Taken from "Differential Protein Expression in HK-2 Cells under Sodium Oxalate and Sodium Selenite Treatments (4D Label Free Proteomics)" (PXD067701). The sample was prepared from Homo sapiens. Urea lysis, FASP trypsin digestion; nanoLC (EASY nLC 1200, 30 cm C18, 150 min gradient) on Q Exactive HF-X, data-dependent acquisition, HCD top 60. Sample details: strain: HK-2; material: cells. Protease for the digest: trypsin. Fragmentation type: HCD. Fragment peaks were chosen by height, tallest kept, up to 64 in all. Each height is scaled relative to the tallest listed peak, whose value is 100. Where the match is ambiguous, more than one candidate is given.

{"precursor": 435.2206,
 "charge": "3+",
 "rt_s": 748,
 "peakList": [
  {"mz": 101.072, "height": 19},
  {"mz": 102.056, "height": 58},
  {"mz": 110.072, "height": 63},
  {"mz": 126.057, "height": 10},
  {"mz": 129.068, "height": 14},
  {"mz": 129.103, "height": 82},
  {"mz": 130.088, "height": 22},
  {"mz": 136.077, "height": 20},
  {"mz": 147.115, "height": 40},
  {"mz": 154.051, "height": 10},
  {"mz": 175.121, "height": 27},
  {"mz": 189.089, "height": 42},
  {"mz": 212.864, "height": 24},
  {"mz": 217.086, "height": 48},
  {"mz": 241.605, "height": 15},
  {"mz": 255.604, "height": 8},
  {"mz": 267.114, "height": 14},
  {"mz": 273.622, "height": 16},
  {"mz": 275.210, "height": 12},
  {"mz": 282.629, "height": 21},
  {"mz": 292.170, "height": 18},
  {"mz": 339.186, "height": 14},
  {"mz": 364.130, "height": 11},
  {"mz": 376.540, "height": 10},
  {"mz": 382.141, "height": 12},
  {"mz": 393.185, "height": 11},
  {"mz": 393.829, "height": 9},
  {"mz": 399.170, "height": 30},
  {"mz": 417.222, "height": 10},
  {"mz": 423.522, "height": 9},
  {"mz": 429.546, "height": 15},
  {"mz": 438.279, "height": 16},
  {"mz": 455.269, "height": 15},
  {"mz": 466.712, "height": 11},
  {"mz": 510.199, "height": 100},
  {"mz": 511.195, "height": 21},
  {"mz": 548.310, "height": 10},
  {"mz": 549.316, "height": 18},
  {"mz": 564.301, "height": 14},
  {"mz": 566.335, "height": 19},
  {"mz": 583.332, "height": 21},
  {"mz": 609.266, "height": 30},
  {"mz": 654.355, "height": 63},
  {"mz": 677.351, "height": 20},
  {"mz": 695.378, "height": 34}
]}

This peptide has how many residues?
10 residues.

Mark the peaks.
510.199 b4+ | 129.103 y1-H2O+ | 110.072 immonium H | 102.056 immonium E | 147.115 y1+ | 695.378 y5+ | 609.266 b5+ | 130.088 y1-NH3+ | 136.077 immonium Y | 566.335 y4+ | 101.072 immonium Q | 292.170 int(YK) | 549.316 y4-NH3+ | 438.279 y3+ | 429.546 precursor-NH3+++ | 267.114 b2+ | 339.186 y5-H2O++ | 382.141 b3+ | 275.210 y2+ | 364.130 b3-H2O+ | 255.604 b4++

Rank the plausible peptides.
  HEDQVEQYKK, 99%

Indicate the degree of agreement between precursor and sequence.
Compared with the calculated m/z (435.2141), the error amounts to +15.0 ppm.

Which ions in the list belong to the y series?
y1, y2, y3, y4 and y5.